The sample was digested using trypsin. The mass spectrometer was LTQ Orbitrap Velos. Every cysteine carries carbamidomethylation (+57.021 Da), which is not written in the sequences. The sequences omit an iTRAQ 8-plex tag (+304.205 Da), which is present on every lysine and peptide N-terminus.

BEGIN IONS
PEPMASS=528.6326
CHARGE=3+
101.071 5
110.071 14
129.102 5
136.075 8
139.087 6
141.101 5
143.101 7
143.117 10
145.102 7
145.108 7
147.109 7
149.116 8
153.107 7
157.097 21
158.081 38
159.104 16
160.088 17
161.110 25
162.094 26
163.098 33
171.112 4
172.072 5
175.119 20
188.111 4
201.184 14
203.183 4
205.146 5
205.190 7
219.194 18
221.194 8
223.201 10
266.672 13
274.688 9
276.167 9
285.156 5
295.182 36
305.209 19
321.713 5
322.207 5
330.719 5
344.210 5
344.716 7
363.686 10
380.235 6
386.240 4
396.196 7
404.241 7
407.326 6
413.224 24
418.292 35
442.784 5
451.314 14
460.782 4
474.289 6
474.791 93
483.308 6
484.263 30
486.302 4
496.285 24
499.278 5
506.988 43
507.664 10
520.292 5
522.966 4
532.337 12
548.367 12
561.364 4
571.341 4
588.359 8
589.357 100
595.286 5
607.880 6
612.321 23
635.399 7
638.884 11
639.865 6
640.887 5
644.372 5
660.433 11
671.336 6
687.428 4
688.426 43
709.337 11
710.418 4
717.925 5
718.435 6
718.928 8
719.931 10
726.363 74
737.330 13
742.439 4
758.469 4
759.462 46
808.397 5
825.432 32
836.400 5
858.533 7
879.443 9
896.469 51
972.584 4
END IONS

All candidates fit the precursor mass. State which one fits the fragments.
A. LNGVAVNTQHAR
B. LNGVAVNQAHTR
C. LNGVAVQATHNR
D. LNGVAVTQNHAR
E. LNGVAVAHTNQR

B. b and y ions matched in the spectrum: 14 for A, 16 for B, 12 for C, 12 for D and 12 for E.

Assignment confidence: 99%
Interpreted peaks:
  175.12 y1
  276.17 y2
  413.22 y3
  484.26 y4
  612.32 y5
  726.36 y6
  363.69 y6(2+)
  825.43 y7
  896.47 y8
  418.29 b1
  532.34 b2
  589.36 b3
  688.43 b4
  759.46 b5
  858.53 b6
  972.58 b7
  396.20 y3-17
  595.29 y5-17
  709.34 y6-17
  808.40 y7-17
  879.44 y8-17
  571.34 b3-18
  742.44 b5-17
  561.36 a3
  660.43 a4
  522.97 parent-17(3+)
  129.10 internal-GV-28
  143.12 internal-VA-28
  157.10 internal-GV
  171.11 internal-VA
  172.07 internal-NG
  285.16 internal-AVN
  101.07 immonium Q
  110.07 immonium H